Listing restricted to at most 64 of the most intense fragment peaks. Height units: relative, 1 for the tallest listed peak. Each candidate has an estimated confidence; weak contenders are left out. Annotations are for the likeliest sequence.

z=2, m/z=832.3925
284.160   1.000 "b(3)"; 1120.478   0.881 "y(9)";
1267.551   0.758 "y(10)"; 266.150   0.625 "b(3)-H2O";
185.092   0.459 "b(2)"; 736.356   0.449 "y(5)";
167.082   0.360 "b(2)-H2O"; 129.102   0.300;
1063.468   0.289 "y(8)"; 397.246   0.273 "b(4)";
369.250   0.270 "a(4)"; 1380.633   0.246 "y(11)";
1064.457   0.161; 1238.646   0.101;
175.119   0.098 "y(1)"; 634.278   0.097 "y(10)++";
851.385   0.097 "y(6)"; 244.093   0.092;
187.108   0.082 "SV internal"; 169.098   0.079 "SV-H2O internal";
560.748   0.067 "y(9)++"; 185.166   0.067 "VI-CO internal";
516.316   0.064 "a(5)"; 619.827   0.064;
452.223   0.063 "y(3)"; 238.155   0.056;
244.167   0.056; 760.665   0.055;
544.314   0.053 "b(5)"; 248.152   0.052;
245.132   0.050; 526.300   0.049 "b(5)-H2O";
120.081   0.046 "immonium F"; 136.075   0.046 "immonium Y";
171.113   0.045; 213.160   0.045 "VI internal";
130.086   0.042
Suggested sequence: PSVIFGPDDHFYNR
Assignment confidence: 0.90
Other possibilities: none
Elemental formula: C77H106N20O22
Theoretical neutral mass: 1662.7791 Da
Precursor mass error: -5.2 ppm
Intensity explained: 86%
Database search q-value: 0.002
Protein match: NAD-dependent epimerase/dehydratase (Pden_0492, A1AZB0)
Protein's organism: Paracoccus denitrificans
Residues the ladder does not order: P1-S2, P7-D8, H10-F11, Y12-N13

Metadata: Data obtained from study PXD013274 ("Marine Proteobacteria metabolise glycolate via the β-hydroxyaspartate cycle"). This one is from Paracoccus denitrificans PD1222. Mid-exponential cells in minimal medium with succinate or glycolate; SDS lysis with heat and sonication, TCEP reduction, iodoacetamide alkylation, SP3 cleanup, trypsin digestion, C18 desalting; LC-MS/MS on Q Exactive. Sample details: strain: PD1222; material: cells; time: mid-exponential phase; extract: SDS lysate, tryptic peptides (SP3). Proteins were subjected to digestion with trypsin. Instrument of acquisition: Q Exactive.